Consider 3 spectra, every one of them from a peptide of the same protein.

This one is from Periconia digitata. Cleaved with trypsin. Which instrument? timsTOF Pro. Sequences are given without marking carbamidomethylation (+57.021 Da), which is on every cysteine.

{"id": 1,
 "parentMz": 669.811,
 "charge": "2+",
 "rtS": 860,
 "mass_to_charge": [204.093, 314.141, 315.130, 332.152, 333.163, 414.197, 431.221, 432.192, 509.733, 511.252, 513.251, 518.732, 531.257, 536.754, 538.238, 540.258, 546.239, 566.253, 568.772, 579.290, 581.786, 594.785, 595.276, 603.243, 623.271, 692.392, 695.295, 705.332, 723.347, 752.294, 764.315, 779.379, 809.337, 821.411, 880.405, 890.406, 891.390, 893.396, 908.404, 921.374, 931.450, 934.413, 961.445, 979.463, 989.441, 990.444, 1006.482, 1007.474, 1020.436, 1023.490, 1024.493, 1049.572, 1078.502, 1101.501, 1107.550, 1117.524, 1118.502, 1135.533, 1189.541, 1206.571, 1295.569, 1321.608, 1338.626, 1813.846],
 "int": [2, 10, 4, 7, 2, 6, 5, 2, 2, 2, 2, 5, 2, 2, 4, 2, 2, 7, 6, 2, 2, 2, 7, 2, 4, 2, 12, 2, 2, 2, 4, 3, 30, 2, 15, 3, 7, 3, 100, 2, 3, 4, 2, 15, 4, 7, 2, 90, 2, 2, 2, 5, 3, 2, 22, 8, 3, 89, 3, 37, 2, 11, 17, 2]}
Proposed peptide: GEEIHENVVQAN
Confidence in the match: 99%
Fragment assignments: 908.404 is b8 | 1007.474 is b9 | 1135.533 is b10 | 1206.571 is b11 | 809.337 is b7 | 1338.626 is parent | 880.405 is a8 | 695.295 is b6 | 314.141 is y3-H2O | 1117.524 is b10-H2O | 595.276 is b11-NH3++ | 990.444 is b9-NH3 | 332.152 is y3 | 566.253 is b5 | 414.197 is y4-NH3 | 431.221 is y4 | 315.130 is y3-NH3 | 893.396 is y8-NH3 | 1189.541 is b11-NH3 | 1118.502 is b10-NH3 | 594.785 is b11-H2O++ | 1006.482 is y9-NH3

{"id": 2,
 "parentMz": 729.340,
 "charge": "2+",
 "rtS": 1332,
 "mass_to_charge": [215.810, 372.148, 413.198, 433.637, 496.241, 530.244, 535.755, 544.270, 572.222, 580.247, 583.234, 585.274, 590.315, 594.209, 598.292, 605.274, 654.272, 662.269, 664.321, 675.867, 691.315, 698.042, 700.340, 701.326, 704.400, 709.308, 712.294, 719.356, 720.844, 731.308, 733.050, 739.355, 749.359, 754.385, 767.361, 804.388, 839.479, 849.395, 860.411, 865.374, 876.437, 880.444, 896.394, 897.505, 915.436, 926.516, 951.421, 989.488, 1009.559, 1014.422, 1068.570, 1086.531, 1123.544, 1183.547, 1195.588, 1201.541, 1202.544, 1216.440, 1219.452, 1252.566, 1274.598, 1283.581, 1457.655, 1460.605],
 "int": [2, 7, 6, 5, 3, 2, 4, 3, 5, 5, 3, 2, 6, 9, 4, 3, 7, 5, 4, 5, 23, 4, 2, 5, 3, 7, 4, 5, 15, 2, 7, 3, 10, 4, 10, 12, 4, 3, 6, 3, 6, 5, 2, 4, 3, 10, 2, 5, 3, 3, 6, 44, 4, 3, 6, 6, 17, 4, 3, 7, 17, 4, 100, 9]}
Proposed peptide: GGAADPNAILNECR
Confidence in the match: 99%
Fragment assignments: 1086.531 is y9 | 691.315 is y5 | 720.844 is parent-NH3++ | 804.388 is y6 | 767.361 is b9 | 749.359 is b9-H2O | 372.148 is b5 | 654.272 is b8 | 1201.541 is y10 | 880.444 is b10 | 989.488 is y8 | 1123.544 is b12 | 1283.581 is b13 | 1183.547 is y10-H2O | 583.234 is b7

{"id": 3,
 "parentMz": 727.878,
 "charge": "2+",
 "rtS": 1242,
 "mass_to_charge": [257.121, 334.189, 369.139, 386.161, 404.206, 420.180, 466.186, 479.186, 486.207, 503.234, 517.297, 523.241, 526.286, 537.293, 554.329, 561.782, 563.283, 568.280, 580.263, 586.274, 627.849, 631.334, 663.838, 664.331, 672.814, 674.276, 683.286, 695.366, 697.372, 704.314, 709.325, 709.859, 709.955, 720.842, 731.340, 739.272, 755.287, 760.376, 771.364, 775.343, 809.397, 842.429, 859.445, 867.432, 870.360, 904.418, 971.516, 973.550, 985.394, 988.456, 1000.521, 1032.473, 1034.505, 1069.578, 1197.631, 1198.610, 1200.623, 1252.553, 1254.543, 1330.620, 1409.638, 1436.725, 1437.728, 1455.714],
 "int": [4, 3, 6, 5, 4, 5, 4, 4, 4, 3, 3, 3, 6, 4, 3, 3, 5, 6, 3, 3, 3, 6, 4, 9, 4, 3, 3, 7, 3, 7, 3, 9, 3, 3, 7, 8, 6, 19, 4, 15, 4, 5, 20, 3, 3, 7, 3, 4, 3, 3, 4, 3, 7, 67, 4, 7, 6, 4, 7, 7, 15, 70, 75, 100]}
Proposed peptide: QQEPLVENIEQK
Confidence in the match: 99%
Fragment assignments: 1069.578 is y9 | 859.445 is y7 | 760.376 is y6 | 695.366 is b6 | 1198.610 is y10 | 1034.505 is b9-NH3 | 526.286 is y9-H2O++ | 369.139 is b3-NH3 | 631.334 is y5 | 842.429 is y7-NH3 | 386.161 is b3 | 257.121 is b2 | 663.838 is y11++ | 466.186 is b4-NH3 | 404.206 is y3 | 517.297 is y4

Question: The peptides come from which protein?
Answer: t-SNARE coiled-coil homology domain-containing protein (PDIGIT_LOCUS8961, A0A9W4UG63).

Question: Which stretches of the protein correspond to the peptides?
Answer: GGAADPNAILNECR (55-68), QQEPLVENIEQK (245-256), GEEIHENVVQAN (257-268).

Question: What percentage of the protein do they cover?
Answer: A total of 38 of 319 residues (12%).